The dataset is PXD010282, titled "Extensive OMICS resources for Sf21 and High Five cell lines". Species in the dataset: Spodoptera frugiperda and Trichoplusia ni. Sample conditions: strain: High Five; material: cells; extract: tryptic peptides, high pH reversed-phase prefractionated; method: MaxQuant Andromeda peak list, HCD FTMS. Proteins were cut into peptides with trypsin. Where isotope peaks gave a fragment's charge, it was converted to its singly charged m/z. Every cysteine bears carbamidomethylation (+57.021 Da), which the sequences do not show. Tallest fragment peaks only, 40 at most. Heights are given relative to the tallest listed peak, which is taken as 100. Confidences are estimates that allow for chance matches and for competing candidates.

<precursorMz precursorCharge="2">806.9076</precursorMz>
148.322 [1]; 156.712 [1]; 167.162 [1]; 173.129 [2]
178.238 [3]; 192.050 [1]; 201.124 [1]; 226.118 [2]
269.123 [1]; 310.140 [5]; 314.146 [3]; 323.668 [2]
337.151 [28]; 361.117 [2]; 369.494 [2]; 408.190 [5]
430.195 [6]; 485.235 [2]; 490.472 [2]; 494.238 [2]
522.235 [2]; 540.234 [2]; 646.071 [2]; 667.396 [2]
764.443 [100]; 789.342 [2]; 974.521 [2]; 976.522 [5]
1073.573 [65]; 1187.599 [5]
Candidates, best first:
* EPQANPPDPPANPLR	fairly high
Modifications: none | Molecular formula: C70H109N21O23 | Calculated mass: 1611.8005 Da | Mass error: +0.1 ppm | Cleavages seen: 5 of 14 | From protein: Uncharacterized protein LOC113494676 isoform X1 (LOC113494676, A0A7E5VKP1) | Position in protein: 767-781 | Species: Trichoplusia ni | Stretches of unproven order: E1-A4, P7-D8, P10-R15
Ions assigned: 226.118 is internal-PQ, 310.140 is internal-PPD, 314.146 is internal-QAN, 337.151 is b3-H2O+, 408.190 is b4-H2O+, 522.235 is b5-H2O+, 540.234 is b5+, 667.396 is y6+, 764.443 is y7+, 976.522 is y9+, 1073.573 is y10+, 1187.599 is y11+